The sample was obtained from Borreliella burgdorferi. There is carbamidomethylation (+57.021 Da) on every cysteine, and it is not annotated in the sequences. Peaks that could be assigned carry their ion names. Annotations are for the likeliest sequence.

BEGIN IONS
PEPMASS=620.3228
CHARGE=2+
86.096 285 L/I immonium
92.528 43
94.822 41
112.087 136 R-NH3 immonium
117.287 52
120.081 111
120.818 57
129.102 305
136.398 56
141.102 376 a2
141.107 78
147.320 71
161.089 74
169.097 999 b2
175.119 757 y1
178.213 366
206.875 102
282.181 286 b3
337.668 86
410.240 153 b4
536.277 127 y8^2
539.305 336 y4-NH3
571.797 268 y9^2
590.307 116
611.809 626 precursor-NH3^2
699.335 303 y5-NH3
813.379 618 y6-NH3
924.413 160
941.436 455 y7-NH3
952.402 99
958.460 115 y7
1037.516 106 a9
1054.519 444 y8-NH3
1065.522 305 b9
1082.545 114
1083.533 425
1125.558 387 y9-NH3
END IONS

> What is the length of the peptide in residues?
Length: 10 residues.

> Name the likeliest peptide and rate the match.
PALQNCPQRR (confident)

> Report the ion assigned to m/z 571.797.
Ion y9^2 is the peak at m/z 571.797: the last 9 residues (ALQNCPQRR), charge 2+.

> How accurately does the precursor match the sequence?
With a calculated m/z of 620.3224, the error comes to +0.7 ppm.